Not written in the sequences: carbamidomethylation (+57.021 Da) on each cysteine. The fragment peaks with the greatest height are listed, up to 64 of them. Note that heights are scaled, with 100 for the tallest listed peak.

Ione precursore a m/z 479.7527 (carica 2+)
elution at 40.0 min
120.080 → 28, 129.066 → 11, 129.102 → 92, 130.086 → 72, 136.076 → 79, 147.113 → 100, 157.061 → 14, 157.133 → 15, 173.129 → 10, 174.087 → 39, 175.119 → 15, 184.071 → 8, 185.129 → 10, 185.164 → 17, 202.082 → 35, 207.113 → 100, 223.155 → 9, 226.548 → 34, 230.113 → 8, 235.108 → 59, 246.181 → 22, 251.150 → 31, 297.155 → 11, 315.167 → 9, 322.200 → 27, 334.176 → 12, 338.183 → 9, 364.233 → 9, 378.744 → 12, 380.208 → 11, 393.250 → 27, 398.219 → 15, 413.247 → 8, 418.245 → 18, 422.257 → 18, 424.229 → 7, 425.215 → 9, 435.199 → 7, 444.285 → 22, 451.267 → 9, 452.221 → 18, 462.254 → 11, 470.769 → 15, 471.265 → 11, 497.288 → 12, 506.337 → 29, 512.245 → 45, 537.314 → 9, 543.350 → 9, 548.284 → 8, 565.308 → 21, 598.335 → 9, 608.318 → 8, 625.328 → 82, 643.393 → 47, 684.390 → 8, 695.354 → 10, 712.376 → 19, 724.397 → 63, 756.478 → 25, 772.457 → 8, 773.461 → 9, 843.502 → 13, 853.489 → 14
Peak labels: 136.076 -> Imm-Y; 175.119 -> y1; 207.113 -> a2; 235.108 -> b2; 334.176 -> b3; 338.183 -> y2; 425.215 -> y3; 512.245 -> y4; 625.328 -> y5; 724.397 -> y6
Candidate: AYVLSSYR (high, 99%)
PTMs: none
Theoretical neutral mass: 957.4920 Da
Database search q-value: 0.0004
Protein match: Response regulator containing a CheY-like receiver domain and an HD-GYP domain (Ferpe_1882, H9UEI8)
Species: Fervidobacterium pennivorans
Measured neutral mass: 957.491 Da
Probable co-eluting peptide: NSLHLFVK/2 at m/z 479.28, with 147.113 -> y1; 202.082 -> b2; 246.181 -> y2; 315.167 -> b3; 393.250 -> y3; 506.337 -> y4; 565.308 -> b5; 643.393 -> y5; 712.376 -> b6; 756.478 -> y6

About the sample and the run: The material is from Fervidobacterium pennivorans DSM 9078. The sample: strain: DSM 9078; genome: CP003260. Proteins were cut into peptides with trypsin. Measured on Orbitrap Exploris 480.